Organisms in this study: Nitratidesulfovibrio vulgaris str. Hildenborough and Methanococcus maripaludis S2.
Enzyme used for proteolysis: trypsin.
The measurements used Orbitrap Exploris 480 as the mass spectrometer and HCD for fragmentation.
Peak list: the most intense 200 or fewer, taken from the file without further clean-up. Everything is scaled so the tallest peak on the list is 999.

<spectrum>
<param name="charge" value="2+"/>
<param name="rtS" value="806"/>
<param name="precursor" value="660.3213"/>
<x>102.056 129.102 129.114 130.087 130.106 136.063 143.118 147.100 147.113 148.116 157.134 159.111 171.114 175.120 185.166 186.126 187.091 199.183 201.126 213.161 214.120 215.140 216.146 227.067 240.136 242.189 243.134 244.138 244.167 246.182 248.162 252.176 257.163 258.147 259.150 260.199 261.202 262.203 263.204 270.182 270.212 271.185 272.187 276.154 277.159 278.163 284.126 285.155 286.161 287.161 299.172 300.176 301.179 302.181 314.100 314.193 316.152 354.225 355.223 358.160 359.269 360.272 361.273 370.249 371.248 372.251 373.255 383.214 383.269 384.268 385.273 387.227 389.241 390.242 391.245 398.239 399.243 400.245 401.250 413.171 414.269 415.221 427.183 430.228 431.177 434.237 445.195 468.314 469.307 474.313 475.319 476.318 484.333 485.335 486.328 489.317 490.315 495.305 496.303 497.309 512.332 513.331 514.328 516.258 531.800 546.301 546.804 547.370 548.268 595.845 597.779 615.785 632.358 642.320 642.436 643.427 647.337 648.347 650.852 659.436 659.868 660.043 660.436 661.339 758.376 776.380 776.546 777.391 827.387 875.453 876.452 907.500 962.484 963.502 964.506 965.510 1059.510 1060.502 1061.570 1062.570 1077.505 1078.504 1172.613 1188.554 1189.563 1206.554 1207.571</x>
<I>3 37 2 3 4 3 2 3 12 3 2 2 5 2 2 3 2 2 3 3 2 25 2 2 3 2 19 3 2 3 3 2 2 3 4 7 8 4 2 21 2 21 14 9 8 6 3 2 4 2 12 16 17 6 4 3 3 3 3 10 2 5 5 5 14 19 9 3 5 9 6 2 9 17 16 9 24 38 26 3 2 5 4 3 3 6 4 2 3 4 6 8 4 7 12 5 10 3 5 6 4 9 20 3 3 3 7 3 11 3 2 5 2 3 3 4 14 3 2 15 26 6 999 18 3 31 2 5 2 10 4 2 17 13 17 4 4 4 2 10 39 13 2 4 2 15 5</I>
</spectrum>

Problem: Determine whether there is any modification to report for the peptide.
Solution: The answer is no.

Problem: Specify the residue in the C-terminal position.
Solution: It is lysine (K).

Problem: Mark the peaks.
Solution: immonium E 102.056, y_1-H2O 129.102, y_1-NH3 130.087, y_1-H2O 13C 130.106, y_1 147.113, y_1 13C 148.116, a_2 215.140, b_2 243.134, b_2 13C 244.138, y_2 248.162, internal-SVE 316.152, b_3 358.160, internal-SVEV 415.221, b_4-H2O 427.183, internal-EDSV 431.177, b_4 445.195, y_5 548.268, y_6 647.337, y_7-H2O 758.376, y_7 776.380, y_8 875.453, y_8 13C 876.452, y_9 962.484, y_10-H2O 1059.510, y_10 1077.505, y_10 13C 1078.504, y_11-H2O 1188.554, y_11-H2O 13C 1189.563, y_11 1206.554

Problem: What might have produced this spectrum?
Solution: IEDSVEVNGETK
Match confidence: very strong
Other possibilities: none

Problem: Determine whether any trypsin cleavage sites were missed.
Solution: No site was missed.

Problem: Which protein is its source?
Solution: Phosphoribosylformylglycinamidine cyclo-ligase (purM, Q6LXU3, Methanococcus maripaludis), residues 322 to 333.

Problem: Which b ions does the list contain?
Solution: b2, b3 and b4.

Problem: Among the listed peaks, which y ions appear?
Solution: y1, y2, y5, y6, y7, y8, y9, y10 and y11.